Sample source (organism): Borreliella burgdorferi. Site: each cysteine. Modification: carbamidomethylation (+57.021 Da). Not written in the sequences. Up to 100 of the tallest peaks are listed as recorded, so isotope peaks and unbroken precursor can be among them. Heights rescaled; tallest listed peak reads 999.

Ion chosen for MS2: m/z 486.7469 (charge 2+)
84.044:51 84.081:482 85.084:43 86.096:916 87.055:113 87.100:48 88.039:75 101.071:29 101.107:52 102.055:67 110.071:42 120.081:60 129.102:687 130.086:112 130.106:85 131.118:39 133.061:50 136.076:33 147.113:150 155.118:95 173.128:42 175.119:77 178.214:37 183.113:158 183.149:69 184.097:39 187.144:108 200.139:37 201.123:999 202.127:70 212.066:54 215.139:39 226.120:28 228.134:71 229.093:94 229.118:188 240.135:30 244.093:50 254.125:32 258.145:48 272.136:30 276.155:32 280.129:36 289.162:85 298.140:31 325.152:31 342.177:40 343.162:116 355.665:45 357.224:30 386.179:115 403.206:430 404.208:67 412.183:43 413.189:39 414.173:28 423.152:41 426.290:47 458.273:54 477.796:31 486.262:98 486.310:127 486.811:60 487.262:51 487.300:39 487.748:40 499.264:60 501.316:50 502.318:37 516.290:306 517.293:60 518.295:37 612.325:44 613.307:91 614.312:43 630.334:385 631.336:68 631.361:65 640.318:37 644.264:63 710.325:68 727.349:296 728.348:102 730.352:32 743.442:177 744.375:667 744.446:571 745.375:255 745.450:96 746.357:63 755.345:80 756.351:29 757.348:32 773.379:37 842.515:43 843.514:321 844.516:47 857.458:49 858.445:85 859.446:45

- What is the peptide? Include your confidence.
  N[+0.9840]LNNINRN
ID confidence: 0.99

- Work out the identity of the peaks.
  86.096  imm. L/I
87.055  imm. N
87.100  imm. L/I iso1
88.039  a1
133.061  y1
200.139  LN-CO internal
201.123  a2
202.127  a2 iso1
228.134  LN internal
229.093  NN internal
229.118  b2
272.136  y2-NH3
289.162  y2
325.152  b3-H2O
342.177  LNN internal
343.162  b3
386.179  y3-NH3
403.206  y3
404.208  y3 iso1
499.264  y4-NH3
516.290  y4
517.293  y4 iso1
518.295  y4 iso2
613.307  y5-NH3
614.312  y5-NH3 iso1
630.334  y5
631.336  y5 iso1
727.349  y6-NH3
728.348  y6-NH3 iso1
744.375  y6
745.375  y6 iso1
857.458  y7

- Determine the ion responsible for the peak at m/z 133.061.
  The m/z 133.061 peak is y1, meaning the last residue (N), charge 1+.

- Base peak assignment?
  The identity of the m/z 201.123 peak is a2: the first 2 residues (NL), charge 1+, minus CO.

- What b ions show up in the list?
  b2 and b3.

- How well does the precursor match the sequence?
  Taking 486.7465 as the calculated m/z, the error equals +0.8 ppm.